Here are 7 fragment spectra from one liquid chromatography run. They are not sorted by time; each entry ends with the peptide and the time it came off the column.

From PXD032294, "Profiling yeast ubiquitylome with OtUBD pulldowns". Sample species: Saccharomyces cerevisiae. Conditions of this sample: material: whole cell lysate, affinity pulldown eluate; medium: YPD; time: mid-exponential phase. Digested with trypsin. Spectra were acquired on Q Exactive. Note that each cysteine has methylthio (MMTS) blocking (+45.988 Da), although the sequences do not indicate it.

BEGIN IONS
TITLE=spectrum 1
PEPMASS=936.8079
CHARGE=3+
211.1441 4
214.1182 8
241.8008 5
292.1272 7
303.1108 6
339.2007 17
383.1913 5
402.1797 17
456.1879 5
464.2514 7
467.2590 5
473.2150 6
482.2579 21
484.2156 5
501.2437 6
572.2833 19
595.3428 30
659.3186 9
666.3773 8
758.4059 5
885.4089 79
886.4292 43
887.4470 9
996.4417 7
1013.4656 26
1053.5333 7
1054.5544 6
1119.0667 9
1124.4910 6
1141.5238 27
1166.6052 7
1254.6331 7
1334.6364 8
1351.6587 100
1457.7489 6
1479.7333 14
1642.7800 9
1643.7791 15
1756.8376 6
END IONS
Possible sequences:
1. VNMGVAPPSTVIYQPIQQPESAYYR, probability 0.99
Assigned peaks: int(PI) 211.1441 | b2 214.1182 | int(YQ) 292.1272 | int(NMG) 303.1108 | int(QPI) 339.2007 | int(PPST) 383.1913 | b4 402.1797 | int(QPIQ) 467.2590 | int(PPSTV) 482.2579 | b5-NH3 484.2156 | b5 501.2437 | b6 572.2833 | int(PPSTVI) 595.3428 | y5 659.3186 | y7 885.4089 | y8-NH3 996.4417 | y8 1013.4656 | b11 1053.5333 | y19++ 1119.0667 | y9-NH3 1124.4910 | y9 1141.5238 | b12 1166.6052 | y11-NH3 1334.6364 | y11 1351.6587 | b14 1457.7489 | y12 1479.7333 | y13 1642.7800 | y13 M+1 1643.7791
Elution time: 130.5 minutes

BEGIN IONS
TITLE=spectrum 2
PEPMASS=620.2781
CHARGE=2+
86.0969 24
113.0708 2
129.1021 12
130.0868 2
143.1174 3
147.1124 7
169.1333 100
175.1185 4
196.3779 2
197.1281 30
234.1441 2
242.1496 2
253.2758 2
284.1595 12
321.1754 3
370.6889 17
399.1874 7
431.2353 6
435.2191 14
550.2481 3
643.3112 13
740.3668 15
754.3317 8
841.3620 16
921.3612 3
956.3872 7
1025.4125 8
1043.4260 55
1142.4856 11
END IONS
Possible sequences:
1. PVSDSGFDNSSK, probability 0.99
Assigned peaks: y1-H2O 129.1021 | y1-NH3 130.0868 | y1 147.1124 | a2 169.1333 | b2 197.1281 | y2 234.1441 | b3 284.1595 | y3 321.1754 | b4 399.1874 | y4 435.2191 | y5 550.2481 | y7 754.3317 | y8 841.3620 | y9 956.3872 | y10-H2O 1025.4125 | y10 1043.4260 | y11 1142.4856
Elution time: 39.2 minutes

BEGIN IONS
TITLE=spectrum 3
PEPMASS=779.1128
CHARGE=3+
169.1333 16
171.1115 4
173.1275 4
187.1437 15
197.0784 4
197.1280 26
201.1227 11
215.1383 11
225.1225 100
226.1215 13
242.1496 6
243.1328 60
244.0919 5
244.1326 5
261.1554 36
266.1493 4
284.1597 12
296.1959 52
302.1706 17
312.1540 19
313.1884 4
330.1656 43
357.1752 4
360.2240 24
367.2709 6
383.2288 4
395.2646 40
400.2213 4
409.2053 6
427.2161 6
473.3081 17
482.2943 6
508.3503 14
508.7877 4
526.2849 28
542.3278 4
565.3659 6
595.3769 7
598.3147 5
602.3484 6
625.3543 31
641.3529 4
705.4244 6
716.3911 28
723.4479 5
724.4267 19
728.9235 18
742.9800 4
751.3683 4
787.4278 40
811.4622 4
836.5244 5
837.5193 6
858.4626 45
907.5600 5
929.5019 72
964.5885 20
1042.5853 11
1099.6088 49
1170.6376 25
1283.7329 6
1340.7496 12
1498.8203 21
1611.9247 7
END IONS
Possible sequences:
1. (ac)-SLSPVVVIGTGLAGLAAANELVNK, probability 0.99
Assigned peaks: int(PV-CO) 169.1333 | int(IG) 171.1115 | int(LS-CO) 173.1275 | int(PV) 197.1280 | int(LS) 201.1227 | a2 215.1383 | b2-H2O 225.1225 | int(GLA) 242.1496 | b2 243.1328 | int(NE) 244.0919 | y2-NH3 244.1326 | y2 261.1554 | int(SPV-H2O) 266.1493 | int(SPV) 284.1597 | int(PVV) 296.1959 | a3 302.1706 | b3-H2O 312.1540 | int(AGLA) 313.1884 | b3 330.1656 | int(NEL) 357.1752 | y3 360.2240 | int(SPVV) 383.2288 | int(PVVV) 395.2646 | b4-H2O 409.2053 | b4 427.2161 | y4 473.3081 | int(PVVVI) 508.3503 | b5 526.2849 | int(PVVVIG) 565.3659 | y5 602.3484 | b6 625.3543 | y6 716.3911 | b7 724.4267 | y7 787.4278 | y8 858.4626 | y9 929.5019 | y10 1042.5853 | y11 1099.6088 | y12 1170.6376 | y13 1283.7329 | y14 1340.7496 | y16 1498.8203
Elution time: 175.2 minutes

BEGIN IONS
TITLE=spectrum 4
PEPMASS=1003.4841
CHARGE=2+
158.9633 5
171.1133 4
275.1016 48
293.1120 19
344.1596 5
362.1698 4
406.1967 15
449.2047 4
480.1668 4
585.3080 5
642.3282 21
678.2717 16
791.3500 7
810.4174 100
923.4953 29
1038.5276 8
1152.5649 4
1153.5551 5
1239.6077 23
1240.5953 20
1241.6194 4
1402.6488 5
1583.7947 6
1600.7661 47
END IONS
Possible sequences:
1. (ac)-SYLPTYSNDLPAGPQGQR, probability 0.99
Assigned peaks: b2-H2O 275.1016 | b2 293.1120 | int(PTY-H2O) 344.1596 | int(PTY) 362.1698 | b3 406.1967 | int(YSND) 480.1668 | y5 585.3080 | y6 642.3282 | int(PTYSND) 678.2717 | y8 810.4174 | y9 923.4953 | y10 1038.5276 | y11 1152.5649 | y12 1239.6077 | y15 1600.7661
Elution time: 119.9 minutes

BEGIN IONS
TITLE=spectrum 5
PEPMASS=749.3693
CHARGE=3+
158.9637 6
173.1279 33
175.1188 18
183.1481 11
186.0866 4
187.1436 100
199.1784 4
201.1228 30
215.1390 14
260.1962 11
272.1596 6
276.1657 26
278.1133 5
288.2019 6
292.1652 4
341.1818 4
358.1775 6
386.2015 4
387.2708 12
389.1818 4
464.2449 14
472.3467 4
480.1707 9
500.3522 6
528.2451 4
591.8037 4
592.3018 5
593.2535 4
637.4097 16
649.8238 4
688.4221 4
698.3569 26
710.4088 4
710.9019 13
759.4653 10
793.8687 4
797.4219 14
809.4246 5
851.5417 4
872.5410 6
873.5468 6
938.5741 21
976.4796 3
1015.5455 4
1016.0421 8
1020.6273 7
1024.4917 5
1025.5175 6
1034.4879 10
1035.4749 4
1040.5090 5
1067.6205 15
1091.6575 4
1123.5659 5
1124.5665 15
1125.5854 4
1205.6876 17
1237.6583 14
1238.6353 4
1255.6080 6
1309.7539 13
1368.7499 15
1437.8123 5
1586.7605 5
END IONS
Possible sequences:
1. SLANPIM(ox)TFSQNEVGLHDTR, probability 0.99
Assigned peaks: a2 173.1279 | y1 175.1188 | b2 201.1228 | b3 272.1596 | y2 276.1657 | int(PIM(ox)) 358.1775 | b4 386.2015 | y4 528.2451 | y6 698.3569 | y7 797.4219 | y9 1040.5090 | y11 1255.6080 | y14-CH4SO 1586.7605
Elution time: 118.1 minutes

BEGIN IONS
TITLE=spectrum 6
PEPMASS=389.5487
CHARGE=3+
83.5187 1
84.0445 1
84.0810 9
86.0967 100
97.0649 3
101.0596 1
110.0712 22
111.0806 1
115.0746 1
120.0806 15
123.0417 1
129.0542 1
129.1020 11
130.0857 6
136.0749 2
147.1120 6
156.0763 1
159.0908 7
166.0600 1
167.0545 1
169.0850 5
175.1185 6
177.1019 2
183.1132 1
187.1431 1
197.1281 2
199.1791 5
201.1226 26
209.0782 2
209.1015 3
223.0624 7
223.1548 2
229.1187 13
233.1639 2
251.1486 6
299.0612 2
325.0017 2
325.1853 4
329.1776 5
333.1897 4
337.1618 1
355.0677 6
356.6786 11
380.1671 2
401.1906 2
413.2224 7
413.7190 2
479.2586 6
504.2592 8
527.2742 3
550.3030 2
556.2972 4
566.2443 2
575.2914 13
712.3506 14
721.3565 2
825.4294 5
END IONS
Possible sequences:
1. IDILHAGNWK, probability 0.99
Assigned peaks: imm K-NH3 84.0810 | imm L/I 86.0967 | imm H 110.0712 | y1-H2O 129.1020 | y1-NH3 130.0857 | y1 147.1120 | imm W 159.0908 | a2 201.1226 | int(HA) 209.1015 | int(LH-CO) 223.1548 | b2 229.1187 | int(LH) 251.1486 | y2 333.1897 | y6++ 356.6786 | int(HAGN) 380.1671 | y7++ 413.2224 | int(DILH) 479.2586 | y4 504.2592 | y9++ 527.2742 | y5 575.2914 | y6 712.3506 | y7 825.4294
Elution time: 101.2 minutes

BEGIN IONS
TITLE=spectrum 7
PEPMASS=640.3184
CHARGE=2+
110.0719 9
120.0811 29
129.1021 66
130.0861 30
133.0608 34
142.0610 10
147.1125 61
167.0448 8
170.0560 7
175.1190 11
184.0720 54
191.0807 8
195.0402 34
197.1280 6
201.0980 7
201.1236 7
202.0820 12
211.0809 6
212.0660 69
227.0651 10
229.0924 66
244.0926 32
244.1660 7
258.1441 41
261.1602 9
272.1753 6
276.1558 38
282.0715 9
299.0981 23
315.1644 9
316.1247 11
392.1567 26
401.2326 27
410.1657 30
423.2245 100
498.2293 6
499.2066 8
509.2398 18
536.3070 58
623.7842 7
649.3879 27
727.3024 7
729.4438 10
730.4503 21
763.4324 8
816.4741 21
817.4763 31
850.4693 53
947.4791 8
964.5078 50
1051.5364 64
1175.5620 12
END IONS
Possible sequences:
1. NNSNSNLLFEK, probability 0.99
Assigned peaks: imm F 120.0811 | y1-H2O 129.1021 | y1-NH3 130.0861 | y1 147.1125 | int(NS-H2O) 184.0720 | a2 201.0980 | int(NS) 202.0820 | b2-H2O 211.0809 | b2-NH3 212.0660 | b2 229.0924 | y2-H2O 258.1441 | int(LF) 261.1602 | y2 276.1558 | b3-NH3 299.0981 | int(SNL) 315.1644 | b3 316.1247 | y3 423.2245 | y4 536.3070 | y5 649.3879 | b7-NH3 727.3024 | y6 763.4324 | y7 850.4693 | y8-NH3 947.4791 | y8 964.5078 | y9 1051.5364
Elution time: 78.9 minutes